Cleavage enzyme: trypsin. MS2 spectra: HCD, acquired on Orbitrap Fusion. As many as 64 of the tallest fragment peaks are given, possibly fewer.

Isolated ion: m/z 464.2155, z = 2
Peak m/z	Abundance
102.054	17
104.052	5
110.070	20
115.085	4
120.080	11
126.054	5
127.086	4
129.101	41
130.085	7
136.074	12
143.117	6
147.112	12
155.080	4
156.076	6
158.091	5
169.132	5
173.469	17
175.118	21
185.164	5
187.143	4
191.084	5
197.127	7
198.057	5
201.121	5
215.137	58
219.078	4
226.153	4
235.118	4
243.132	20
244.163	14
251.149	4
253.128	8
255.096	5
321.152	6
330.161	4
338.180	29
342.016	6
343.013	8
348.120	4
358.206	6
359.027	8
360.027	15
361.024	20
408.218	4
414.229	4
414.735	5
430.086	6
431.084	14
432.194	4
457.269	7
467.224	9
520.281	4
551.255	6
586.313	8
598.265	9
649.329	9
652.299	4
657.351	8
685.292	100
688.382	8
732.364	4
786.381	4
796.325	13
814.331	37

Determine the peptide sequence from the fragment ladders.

From precursor m/z 464.2155 and charge 2+, the neutral mass comes to 926.416 Da.

y series, read from the C-terminus, starting from water plus a proton (19.018):
y1 175.118: +156.100 = R
y2 338.180: +163.062 = Y
y3 467.224: +129.044 = E
y4 598.265: +131.041 = M
y5 685.292: +87.027 = S
y6 814.331: +129.039 = E
What remains between the final y ion and the whole peptide (MH+)? 113.09 = L/I

b ladder from the N-terminus, baseline proton = 1.007:
b2 243.132: +242.125 = a gap that fits E + L/I, or K + N (order open)
b3 330.161: +87.029 = S

This spectrum was matched to LESMEYR, which has a computed mass of 926.417 Da. The masses do not tell L from I, so that choice is not read from the ladders.

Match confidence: confident, 99%
Fragment matches:
y1: 175.118
y2: 338.180
y3: 467.224
y4: 598.265
y5: 685.292
y6: 814.331
b2: 243.132
b3: 330.161
y1-NH3: 158.091
y2-NH3: 321.152
y6-H2O: 796.325
a2: 215.137
internal-SM-CO: 191.084
internal-SM: 219.078
internal-ESM: 348.120
immonium E: 102.054
immonium M: 104.052
immonium Y: 136.074